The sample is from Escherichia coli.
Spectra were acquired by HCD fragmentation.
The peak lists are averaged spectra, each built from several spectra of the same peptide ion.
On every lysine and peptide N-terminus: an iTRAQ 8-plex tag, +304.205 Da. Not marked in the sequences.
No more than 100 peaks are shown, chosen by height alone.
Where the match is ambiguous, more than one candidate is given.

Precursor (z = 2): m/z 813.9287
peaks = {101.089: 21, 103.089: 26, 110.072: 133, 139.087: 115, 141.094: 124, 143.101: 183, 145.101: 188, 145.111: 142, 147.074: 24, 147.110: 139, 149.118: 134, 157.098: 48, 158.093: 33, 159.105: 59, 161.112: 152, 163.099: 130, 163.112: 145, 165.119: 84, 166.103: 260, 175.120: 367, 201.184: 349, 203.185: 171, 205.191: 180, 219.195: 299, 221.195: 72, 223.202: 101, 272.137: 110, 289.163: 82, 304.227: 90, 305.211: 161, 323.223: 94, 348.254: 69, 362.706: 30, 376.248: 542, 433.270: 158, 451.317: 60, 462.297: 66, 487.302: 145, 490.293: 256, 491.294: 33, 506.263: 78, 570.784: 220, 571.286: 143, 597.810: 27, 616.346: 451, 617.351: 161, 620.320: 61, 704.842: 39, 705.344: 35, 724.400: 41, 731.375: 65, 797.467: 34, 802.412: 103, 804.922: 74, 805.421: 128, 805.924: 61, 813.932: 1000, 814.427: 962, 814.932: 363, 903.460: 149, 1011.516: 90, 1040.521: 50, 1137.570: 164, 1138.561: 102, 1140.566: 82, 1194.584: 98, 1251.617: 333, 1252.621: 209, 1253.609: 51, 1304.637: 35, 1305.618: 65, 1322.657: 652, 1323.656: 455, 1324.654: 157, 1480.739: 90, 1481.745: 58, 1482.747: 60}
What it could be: {"AGGPHTADEVVNR": "very strong, 99%"}
PTMs: only the fixed ones | Chemical formula: C61[13C]7H111N22[15N]O23 | Order not fixed by the main ion series: none
Peak annotations: 813.93 is parent++, 814.43 is parent++ iso1, 376.25 is b1+, 616.35 is y5+, 175.12 is y1+, 814.93 is parent++ iso2, 1251.62 is y12+, 490.29 is b3+, 570.78 is b9++, 1252.62 is y12+ iso1, 1137.57 is y10+, 617.35 is y5+ iso1, 305.21 is whole tag, 433.27 is b2+, 903.46 is y8+, 487.30 is y4+, 571.29 is b9++ iso1, 110.07 is immonium H, 805.42 is parent-NH3++, 272.14 is y2-NH3+, 802.41 is y7+, 1138.56 is y10+ iso1, 1194.58 is y11+, 1011.52 is b8+, 1140.57 is b9+, 289.16 is y2+, 506.26 is b8++, 804.92 is parent-H2O++, 348.25 is a1+, 462.30 is a3+, 731.38 is y6+, 805.92 is parent-NH3++ iso1, 620.32 is b10++, 1253.61 is y12+ iso2, 1040.52 is y9+, 724.40 is b5+, 158.09 is y1-NH3+, 491.29 is b3+ iso1, 597.81 is y11++